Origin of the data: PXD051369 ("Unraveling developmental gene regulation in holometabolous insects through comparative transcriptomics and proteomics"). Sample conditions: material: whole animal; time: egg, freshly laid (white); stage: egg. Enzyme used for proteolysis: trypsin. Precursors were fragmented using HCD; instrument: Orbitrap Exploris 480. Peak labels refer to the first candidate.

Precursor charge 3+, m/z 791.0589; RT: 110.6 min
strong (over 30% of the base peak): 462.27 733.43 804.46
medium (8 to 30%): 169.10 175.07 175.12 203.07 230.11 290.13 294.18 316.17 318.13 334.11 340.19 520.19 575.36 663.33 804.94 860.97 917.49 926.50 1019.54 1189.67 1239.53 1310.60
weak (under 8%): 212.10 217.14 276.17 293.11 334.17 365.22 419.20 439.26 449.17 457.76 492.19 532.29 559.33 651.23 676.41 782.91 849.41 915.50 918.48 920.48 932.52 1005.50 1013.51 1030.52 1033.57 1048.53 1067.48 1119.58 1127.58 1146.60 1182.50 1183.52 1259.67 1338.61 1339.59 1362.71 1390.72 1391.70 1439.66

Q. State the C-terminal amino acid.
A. Residue: lysine (K).

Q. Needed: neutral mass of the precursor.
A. 2370.155 Da. Working: subtract the proton mass 1.00728 from the m/z, then multiply by 3.

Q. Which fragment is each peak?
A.
| m/z | ion |
|---|---|
| 169.10 | PA internal |
| 175.07 | a2 |
| 203.07 | b2 |
| 212.10 | TQ-H2O internal |
| 230.11 | TQ internal |
| 276.17 | y2-H2O |
| 290.13 | MW-CO internal |
| 294.18 | y2 |
| 318.13 | MW internal |
| 334.11 | b3 |
| 365.22 | y3 |
| 419.20 | FRD internal |
| 449.17 | MWM internal |
| 457.76 | y9-H2O^2+ |
| 462.27 | y4 |
| 492.19 | a4 |
| 520.19 | b4 |
| 532.29 | IFRD internal |
| 575.36 | y5 |
| 651.23 | b5 |
| 676.41 | y6 |
| 733.43 | y7 |
| 804.46 | y8 |
| 860.97 | y16^2+ |
| 915.50 | y9-NH3 |
| 917.49 | y17-H2O^2+ |
| 926.50 | y17^2+ |
| 932.52 | y9 |
| 1019.54 | y18^2+ |
| 1033.57 | y10 |
| 1067.48 | b8 |
| 1182.50 | b9 |
| 1189.67 | y12 |
| 1239.53 | b10 |
| 1310.60 | a11 |
| 1338.61 | b11 |
| 1439.66 | b12 |

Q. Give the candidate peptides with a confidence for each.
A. SDMWMIFRDGVTQAGTLPAFK
Probability correct: 99%

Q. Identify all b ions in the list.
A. b2, b3, b4, b5, b8, b9, b10, b11 and b12.

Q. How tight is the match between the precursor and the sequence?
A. Calculated m/z 791.0573 implies an error of +2.0 ppm.

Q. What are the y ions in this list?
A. y2, y3, y4, y5, y6, y7, y8, y9, y10, y12, y16, y17 and y18.